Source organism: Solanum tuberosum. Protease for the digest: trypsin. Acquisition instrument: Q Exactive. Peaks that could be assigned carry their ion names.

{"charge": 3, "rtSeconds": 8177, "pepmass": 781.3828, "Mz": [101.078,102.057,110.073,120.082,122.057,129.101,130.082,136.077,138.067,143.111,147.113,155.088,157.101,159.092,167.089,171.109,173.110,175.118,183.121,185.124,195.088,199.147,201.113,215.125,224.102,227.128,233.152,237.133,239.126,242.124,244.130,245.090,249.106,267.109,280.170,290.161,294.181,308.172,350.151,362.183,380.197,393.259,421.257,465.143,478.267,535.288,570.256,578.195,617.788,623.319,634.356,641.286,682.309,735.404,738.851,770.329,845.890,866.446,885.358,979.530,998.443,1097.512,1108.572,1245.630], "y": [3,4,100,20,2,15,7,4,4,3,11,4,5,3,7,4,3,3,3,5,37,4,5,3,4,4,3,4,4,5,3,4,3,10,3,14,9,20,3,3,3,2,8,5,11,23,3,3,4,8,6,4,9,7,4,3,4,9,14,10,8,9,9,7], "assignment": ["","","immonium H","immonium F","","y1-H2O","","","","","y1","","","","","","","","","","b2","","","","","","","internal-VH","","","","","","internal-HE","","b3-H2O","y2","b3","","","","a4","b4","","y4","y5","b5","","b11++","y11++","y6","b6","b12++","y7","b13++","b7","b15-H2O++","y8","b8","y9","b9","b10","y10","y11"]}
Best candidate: HGIIC[Methylthio]AEDLVHEIMTVGPSFK
Certainty: near certain
Other contenders: n/a
Monoisotopic mass: 2341.1269 Da
Precursor error: -0.1 ppm
Share of listed intensity explained: 76%
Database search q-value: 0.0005
Order taken from the database: H1-G2, P18-S19